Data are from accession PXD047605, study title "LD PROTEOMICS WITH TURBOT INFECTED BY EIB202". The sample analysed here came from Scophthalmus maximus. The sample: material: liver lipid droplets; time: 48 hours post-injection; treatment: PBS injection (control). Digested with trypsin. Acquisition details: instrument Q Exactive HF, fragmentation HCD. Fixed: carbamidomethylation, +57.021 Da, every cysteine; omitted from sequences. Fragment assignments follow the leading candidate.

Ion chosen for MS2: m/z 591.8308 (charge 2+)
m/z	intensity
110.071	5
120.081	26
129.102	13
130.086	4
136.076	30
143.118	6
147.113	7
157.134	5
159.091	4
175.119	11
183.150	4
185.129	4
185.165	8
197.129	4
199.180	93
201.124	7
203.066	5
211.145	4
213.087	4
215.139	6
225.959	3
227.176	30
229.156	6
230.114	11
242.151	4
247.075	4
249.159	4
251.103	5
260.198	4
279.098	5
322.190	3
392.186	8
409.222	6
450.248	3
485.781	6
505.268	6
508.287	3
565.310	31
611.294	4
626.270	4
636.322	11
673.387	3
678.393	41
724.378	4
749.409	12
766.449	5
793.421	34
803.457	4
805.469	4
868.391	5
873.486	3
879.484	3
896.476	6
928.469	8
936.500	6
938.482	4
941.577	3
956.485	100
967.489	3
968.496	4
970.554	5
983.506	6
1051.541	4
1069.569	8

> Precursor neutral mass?
Neutral mass: 1181.647 Da; formula: (m/z − 1.00728) × 2.

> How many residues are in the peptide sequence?
The peptide has 10 residues.

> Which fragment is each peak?
| m/z | ion |
|---|---|
| 175.119 | y1 +R |
| 322.190 | y2 +F |
| 409.222 | y3 +S |
| 508.287 | y4 +V |
| 565.310 | y5 +G |
| 678.393 | y6 +L |
| 793.421 | y7 +D |
| 956.485 | y8 +Y |
| 1069.569 | y9 +I |
| 227.176 | b2 +LI |
| 505.268 | b4 +YD |
| 938.482 | y8-H2O |
| 199.180 | a2 |
| 251.103 | int(YD-CO) |
| 279.098 | int(YD) |
| 120.081 | Imm-F |
| 136.076 | Imm-Y |

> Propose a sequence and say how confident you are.
- LIYDLGVSFR	99%

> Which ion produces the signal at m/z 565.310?
At m/z 565.310 the ion is y5, which denotes the last 5 residues (GVSFR), charge 1+.